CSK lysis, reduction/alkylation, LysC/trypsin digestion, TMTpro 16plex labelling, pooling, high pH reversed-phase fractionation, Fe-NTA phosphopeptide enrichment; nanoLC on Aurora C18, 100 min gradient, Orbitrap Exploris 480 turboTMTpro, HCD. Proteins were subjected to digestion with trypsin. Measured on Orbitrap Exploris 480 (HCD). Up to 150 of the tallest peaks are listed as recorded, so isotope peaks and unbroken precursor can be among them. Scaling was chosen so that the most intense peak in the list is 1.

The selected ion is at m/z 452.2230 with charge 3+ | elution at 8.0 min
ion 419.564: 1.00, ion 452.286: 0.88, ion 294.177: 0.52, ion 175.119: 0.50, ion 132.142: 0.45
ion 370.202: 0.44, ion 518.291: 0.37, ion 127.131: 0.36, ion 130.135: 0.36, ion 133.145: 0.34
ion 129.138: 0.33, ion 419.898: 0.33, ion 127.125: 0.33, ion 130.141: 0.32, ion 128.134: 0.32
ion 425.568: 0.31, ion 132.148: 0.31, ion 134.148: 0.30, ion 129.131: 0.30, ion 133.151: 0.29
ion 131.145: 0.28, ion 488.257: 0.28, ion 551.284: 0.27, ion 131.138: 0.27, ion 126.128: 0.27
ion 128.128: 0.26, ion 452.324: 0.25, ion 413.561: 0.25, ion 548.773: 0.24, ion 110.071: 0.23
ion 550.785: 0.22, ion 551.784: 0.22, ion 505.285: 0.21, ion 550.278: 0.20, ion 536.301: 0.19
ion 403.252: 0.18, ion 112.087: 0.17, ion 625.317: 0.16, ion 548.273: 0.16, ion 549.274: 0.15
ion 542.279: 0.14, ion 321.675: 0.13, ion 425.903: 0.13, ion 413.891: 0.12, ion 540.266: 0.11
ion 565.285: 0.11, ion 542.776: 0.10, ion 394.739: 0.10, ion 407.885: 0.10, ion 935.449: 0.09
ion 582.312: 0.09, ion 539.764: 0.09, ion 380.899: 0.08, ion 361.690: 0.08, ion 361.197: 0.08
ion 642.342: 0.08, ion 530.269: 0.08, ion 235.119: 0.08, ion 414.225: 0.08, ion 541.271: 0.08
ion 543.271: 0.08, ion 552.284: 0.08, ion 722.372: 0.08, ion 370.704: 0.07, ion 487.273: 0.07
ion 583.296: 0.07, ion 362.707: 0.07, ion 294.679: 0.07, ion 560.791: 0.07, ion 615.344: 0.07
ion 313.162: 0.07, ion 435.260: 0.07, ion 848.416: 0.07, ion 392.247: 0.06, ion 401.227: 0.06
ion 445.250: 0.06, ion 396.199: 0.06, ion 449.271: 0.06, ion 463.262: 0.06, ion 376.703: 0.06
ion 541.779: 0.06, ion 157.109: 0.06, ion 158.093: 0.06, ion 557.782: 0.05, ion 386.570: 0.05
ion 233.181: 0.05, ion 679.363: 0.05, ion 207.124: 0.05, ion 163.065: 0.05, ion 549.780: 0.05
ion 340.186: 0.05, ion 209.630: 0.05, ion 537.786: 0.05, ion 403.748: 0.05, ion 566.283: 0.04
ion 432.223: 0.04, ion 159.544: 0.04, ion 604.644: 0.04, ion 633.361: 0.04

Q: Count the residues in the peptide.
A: 9 residues.

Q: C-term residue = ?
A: R (arginine).

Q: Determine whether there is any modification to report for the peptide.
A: Yes. Modification list: a TMTpro tag on the N-terminus and phosphorylation on S3.

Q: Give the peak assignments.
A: 175.12 y1 +R; 209.63 y3++ +SR; 505.29 y4 +S; 642.34 y5 +H; 321.68 y5++; 370.20 y6++ +P; 392.25 b1 +(tmtpro)-S; 449.27 b2 +G; 157.11 y1-H2O; 158.09 y1-NH3; 401.23 y3-NH3; 487.27 y4-H2O; 488.26 y4-NH3; 625.32 y5-NH3; 313.16 y5-NH3++; 722.37 y6-NH3; 361.20 y6-H2O++; 361.69 y6-NH3++; 518.29 b3-H3PO4; 615.34 b4-H3PO4; 376.70 b5-H3PO4++; 419.56 precursor-H3PO4+++; 207.12 internal PH-CO; 235.12 internal PH; 565.29 internal PHSSR; 110.07 immonium H; 112.09 immonium R-NH3; 126.13 reporter; 127.13 reporter; 127.13 reporter; 128.13 reporter; 128.13 reporter; 129.13 reporter; 129.14 reporter; 130.14 reporter; 130.14 reporter; 131.14 reporter; 131.15 reporter; 132.14 reporter; 132.15 reporter; 133.15 reporter; 133.15 reporter; 134.15 reporter; 370.70 y6++ 13C; 419.90 precursor-H3PO4+++ 13C; 566.28 internal PHSSR 13C

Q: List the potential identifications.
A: (tmtpro)-SGS(ph)PHSSRR, 0.99

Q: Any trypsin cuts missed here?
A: 1; cleavage was missed after R8.